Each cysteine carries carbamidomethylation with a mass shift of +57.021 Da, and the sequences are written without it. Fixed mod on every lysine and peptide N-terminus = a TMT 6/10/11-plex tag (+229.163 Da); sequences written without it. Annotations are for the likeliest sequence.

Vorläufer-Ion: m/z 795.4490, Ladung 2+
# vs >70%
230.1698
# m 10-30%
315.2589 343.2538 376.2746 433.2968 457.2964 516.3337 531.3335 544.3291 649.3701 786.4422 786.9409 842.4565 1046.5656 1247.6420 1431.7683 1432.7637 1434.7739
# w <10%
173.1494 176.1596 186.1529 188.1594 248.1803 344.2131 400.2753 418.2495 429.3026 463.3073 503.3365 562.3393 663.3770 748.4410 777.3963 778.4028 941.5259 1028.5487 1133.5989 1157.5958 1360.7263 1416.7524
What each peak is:
230.17,tag ion
315.26,a1
343.25,b1
376.27,y1
400.28,b2
429.30,a3
433.30,y2
457.30,b3
516.33,a4
544.33,b4
562.34,y3
649.37,y4
748.44,y5
786.44,precursor-H2O++
786.94,precursor-NH3++
842.46,b7
941.53,b8
1028.55,b9
1046.57,y8
1133.60,y9
1157.60,b10
1247.64,y11
Suggested sequence: LGGSPSNVSEGK - secure
Elemental formula: C62[13C]8H118N16[15N]2O23; Intensity explained: 69%; Organism: Oreochromis niloticus; Neutral mass: 1588.883 Da; Order not fixed by the main ion series: P5-N7

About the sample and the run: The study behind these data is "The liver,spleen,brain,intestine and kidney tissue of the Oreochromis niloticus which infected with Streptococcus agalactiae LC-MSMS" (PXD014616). The biological material was derived from Oreochromis niloticus niloticus. Conditions of this sample: fraction: 10. The protein sample was treated with trypsin for digestion. Measured on Q Exactive (HCD).